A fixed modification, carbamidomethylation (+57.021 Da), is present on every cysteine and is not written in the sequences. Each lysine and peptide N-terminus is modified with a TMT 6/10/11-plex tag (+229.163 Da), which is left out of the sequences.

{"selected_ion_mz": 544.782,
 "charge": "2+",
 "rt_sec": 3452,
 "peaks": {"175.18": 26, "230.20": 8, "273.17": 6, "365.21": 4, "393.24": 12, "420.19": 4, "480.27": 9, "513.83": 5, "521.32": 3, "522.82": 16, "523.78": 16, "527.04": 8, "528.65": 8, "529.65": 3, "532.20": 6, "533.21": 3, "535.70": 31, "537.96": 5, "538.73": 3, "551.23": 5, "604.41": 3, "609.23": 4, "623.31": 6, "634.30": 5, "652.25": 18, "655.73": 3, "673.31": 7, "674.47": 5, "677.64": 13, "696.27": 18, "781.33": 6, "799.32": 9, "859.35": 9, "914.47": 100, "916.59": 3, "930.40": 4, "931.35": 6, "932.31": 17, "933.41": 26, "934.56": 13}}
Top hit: YSATFDR
Match confidence: 0.99
Molecular formula: C46[13C]4H74N11[15N]O15; Theoretical neutral mass: 1087.5501 Da; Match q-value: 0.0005; Protein match: glutamine--tRNA ligase (PAPYR_2615, A0ABQ8URK0); Species: Paratrimastix pyriformis; Residues whose order the peaks leave open: none
Ions assigned:
  175.18 y1
  273.17 y2-NH3
  365.21 a1
  393.24 b1
  420.19 y3-NH3
  480.27 b2
  535.70 precursor-H2O++
  551.23 b3
  609.23 y5
  634.30 b4-H2O
  652.25 b4
  696.27 y6
  781.33 b5-H2O
  799.32 b5
  914.47 b6

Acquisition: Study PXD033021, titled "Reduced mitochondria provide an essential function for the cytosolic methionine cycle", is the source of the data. The specimen is from Paratrimastix pyriformis. The sample: material: cells; tmt channels: differential centrifugation subcellular fractions (LOPIT). Peptides were produced with trypsin as the protease. Mass spectrometer: Orbitrap Fusion. Fragmentation method: CID. Expect fragment mass errors of up to 0.5 m/z.